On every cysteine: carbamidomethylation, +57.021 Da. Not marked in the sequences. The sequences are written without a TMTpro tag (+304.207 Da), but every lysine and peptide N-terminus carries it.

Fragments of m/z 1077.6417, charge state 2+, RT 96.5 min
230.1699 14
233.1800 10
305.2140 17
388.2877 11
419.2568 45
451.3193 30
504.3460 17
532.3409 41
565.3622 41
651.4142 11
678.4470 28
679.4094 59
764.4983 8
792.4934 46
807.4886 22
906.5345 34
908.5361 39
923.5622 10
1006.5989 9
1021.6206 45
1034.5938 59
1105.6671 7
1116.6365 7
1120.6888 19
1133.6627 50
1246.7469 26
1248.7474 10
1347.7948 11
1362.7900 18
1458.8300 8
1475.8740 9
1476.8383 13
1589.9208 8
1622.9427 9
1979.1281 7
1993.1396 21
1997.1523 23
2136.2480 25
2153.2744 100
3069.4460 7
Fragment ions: tag ion 305.2140; b1 419.2568; y1 451.3193; a2 504.3460; b2 532.3409; y2 565.3622; a3 651.4142; y3 678.4470; b3 679.4094; a4 764.4983; b4 792.4934; y4 807.4886; b5 906.5345; y5 908.5361; a6 1006.5989; y6 1021.6206; b6 1034.5938; a7 1105.6671; b7-NH3 1116.6365; y7 1120.6888; b7 1133.6627; b8 1246.7469; y8 1248.7474; b9 1347.7948; y9 1362.7900; b10-H2O 1458.8300; y10 1475.8740; b10 1476.8383; b11 1589.9208; y11 1622.9427
Peptide call: NIFLNQVLTEINK [very strong]
Modified residues: only the fixed ones | Molecular formula: C86[13C]14H166N20[15N]4O27 | Theoretical neutral mass: 2153.2705 Da | Mass error: -0.8 ppm | Protein: Exocyst complex component 4 (Exoc4, Q62824) | Species: Rattus norvegicus | Measured neutral mass: 2153.269 Da

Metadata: Organism: Rattus norvegicus. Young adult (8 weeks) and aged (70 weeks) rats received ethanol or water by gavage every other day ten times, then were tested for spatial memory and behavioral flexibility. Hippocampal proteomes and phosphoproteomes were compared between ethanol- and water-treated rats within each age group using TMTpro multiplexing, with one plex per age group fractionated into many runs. Conditions of this sample: material: hippocampus; time: aged (70 weeks old at start); tmt mix: ethanol gavage and water gavage rats; fraction: 18. Protein cleavage by trypsin. Recorded on Q Exactive HF.